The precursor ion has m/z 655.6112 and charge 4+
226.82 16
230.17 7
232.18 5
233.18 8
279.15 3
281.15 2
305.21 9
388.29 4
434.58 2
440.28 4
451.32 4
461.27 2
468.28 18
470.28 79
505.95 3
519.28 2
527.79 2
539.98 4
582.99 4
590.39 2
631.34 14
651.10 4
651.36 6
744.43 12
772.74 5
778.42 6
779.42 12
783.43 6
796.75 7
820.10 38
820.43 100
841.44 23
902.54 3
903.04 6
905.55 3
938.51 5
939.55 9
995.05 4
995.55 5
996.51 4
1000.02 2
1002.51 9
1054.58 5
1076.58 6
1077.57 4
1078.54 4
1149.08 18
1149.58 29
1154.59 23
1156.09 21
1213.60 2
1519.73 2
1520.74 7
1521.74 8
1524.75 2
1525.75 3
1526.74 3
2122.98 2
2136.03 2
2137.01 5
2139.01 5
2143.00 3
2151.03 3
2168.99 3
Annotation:
y6: 939.55
y6++: 470.28
y7: 1054.58
y7++: 527.79
y9+++: 539.98
y10+++: 582.99
y11++: 938.51
y12++: 995.05
y13++: 1076.58
b1: 468.28
b2: 631.34
b3: 744.43
b5: 1002.51
b7++: 783.43
y2-NH3: 590.39
y6-H2O++: 461.27
y7-NH3++: 519.28
a1: 440.28
parent-H2O++++: 651.10
parent-NH3++++: 651.36
cleaved tag: 305.21
y12++ isotope: 995.55
Best match: (+304.21)-YYLEEMK(+304.21)DTGSSK(+304.21)R
Probability: 99%
Molecular formula: C97[13C]21H190N22[15N]6O35S
Intensity explained: 34%
Cleavages seen: 7 of 13
Taxon: Bdellovibrio bacteriovorus
Observed mass: 2618.416 Da
Stretches of unproven order: M6-K7, T9-R14

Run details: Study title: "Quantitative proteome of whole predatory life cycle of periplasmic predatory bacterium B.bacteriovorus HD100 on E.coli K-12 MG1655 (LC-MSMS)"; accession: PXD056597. Taxonomy: Bdellovibrio bacteriovorus HD100. Experimental condition: strain: HD100 and K-12 MG1655; material: cell pellet; genotype: wild type; medium: Ca/HEPES buffer. Protease used: trypsin. These spectra were measured on Orbitrap Fusion Lumos.